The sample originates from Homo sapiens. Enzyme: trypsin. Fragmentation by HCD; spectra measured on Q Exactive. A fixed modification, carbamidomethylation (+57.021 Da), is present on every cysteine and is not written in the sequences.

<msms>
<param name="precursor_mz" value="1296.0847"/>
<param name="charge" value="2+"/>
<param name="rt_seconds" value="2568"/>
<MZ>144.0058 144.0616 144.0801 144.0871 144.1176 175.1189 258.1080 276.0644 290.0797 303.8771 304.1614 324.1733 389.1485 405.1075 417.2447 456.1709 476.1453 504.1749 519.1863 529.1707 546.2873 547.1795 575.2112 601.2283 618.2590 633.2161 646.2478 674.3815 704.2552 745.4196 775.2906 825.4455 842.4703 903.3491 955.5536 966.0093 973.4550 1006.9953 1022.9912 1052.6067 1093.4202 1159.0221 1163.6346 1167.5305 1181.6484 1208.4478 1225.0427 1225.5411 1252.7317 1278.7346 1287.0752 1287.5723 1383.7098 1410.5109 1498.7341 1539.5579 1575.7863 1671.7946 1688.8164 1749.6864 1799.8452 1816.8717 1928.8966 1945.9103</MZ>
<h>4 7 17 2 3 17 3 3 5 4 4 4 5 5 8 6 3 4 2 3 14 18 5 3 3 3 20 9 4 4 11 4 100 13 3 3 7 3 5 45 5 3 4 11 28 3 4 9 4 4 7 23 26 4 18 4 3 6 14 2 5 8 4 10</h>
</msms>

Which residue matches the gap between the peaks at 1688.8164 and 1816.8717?
The peaks are 128.0553 apart, matching glutamine (Q) with residue mass 128.0586.

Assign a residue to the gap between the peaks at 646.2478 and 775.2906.
Spacing 129.0428 -> glutamate (E), residue mass 129.0426.

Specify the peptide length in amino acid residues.
Peptide length = 22 residues.

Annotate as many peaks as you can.
175.12 [y1], 258.11 [b3], 276.06 [DC internal], 290.08 [CE internal], 304.16 [y2], 389.15 [CEV internal], 405.11 [DCE internal], 417.24 [y3], 476.15 [ADCE internal], 504.17 [DCEV internal], 519.19 [a5], 529.17 [b5-H2O], 546.29 [y4], 547.18 [b5], 646.25 [b6], 674.38 [y5], 745.42 [y6], 775.29 [b7], 825.45 [y7-NH3], 842.47 [y7], 903.35 [b8], 955.55 [y8], 973.46 [y16 2+], 1022.99 [y17 2+], 1052.61 [y9], 1093.42 [b9], 1159.02 [y19-NH3 2+], 1163.63 [y10-H2O], 1167.53 [y19 2+], 1181.65 [y10], 1208.45 [b10], 1225.04 [y20 2+], 1225.54 [y20 2+ isotope], 1287.08 [precursor-H2O 2+], 1287.57 [precursor-NH3 2+], 1383.71 [y12], 1410.51 [b12], 1498.73 [y13], 1539.56 [b13], 1671.79 [y14-NH3], 1688.82 [y14], 1749.69 [b15], 1799.85 [y15-NH3], 1816.87 [y15], 1928.90 [y16-NH3], 1945.91 [y16]

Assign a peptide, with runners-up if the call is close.
AADCEVEQW[Trp->Kynurenin]DSDEPIPAKELER - 0.90

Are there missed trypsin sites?
Missed sites: 1, after K18.

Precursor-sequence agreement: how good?
With a calculated m/z of 1296.0819, the error comes to +2.1 ppm.